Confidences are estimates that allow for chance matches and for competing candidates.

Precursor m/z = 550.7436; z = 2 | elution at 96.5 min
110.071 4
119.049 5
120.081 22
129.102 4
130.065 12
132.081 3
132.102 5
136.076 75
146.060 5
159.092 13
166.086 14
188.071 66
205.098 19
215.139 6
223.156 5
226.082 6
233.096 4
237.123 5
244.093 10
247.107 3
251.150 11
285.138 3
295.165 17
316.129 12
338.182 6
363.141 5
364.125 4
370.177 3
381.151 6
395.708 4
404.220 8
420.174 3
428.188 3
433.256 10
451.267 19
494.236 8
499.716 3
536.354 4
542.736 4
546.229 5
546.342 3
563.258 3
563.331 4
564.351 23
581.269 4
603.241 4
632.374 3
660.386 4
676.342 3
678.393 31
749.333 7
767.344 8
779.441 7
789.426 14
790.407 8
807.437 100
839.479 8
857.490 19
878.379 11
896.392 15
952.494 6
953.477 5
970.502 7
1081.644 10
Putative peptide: QDHLSWEW (confidence 99%)
Modifications: none; Molecular formula: C51H65N13O15; Share of listed intensity explained: 18%; Protein: Rho GDP-dissociation inhibitor 2 (ARHGDIB, P52566); Position in protein: 184-191
Annotated peaks: 110.071 imm. H, 159.092 imm. W, 205.098 y1, 226.082 b2-H2O, 244.093 b2, 316.129 y2-H2O, 363.141 b3-H2O, 364.125 b3-NH3, 381.151 b3, 494.236 b4, 563.258 b5-H2O, 581.269 b5, 749.333 b6-H2O, 767.344 b6, 878.379 b7-H2O, 896.392 b7

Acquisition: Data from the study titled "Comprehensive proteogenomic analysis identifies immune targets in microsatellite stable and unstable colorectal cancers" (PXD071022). Organism(s): Homo sapiens. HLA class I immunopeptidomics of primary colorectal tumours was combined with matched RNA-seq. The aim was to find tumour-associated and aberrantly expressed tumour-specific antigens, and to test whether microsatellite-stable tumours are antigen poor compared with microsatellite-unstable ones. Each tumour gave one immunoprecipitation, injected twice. Conditions of this sample: material: primary tumor tissue (large intestine); clinical group: colorectal adenocarcinoma; extract: HLA class I peptides (W6/32 immunoprecipitation). These peptides were analyzed without prior protease digestion. Instrument used: Orbitrap Ascend.